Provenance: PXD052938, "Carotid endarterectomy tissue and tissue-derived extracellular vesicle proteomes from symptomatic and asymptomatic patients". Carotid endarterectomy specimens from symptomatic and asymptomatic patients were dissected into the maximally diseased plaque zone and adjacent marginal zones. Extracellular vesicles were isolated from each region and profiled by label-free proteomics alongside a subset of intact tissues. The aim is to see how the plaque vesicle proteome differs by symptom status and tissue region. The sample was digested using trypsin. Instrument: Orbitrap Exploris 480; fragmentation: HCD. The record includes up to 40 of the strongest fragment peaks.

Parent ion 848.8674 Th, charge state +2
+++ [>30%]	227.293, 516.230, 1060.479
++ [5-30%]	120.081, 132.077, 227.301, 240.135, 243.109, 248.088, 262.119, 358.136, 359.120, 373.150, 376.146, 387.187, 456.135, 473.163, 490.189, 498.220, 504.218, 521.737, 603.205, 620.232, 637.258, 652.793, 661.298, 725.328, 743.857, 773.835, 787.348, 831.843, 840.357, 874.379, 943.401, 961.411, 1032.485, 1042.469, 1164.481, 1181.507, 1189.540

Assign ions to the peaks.
248.088: y2, 376.146: y3, 490.189: y4, 637.258: y5, 1181.507: y11, 387.187: b3, 516.230: b4, 787.348: b7, 874.379: b8, 961.411: b9, 1060.479: b10, 661.298: b12++, 725.328: b13++, 358.136: y3-H2O, 359.120: y3-NH3, 473.163: y4-NH3, 620.232: y5-NH3, 1164.481: y11-NH3, 240.135: b2-H2O, 498.220: b4-H2O, 943.401: b9-H2O, 1042.469: b10-H2O, 521.737: b10-H2O++, 1189.540: b11-H2O, 773.835: b14-NH3++, 1032.485: a10, 840.357: precursor-NH3++, 243.109: internal NQ, 262.119: internal FN, 504.218: internal FNQN, 120.081: immonium F

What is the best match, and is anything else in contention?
{"KEEEPSSSSVFNQND": 0.99}

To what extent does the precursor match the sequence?
With a calculated m/z of 848.8685, the error comes to -1.3 ppm.

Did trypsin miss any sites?
Cleavage was missed after K1, for a total of 1.

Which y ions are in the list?
y2, y3, y4, y5 and y11.

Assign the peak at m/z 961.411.
That peak, m/z 961.411, is b9: the first 9 residues (KEEEPSSSS), charge 1+.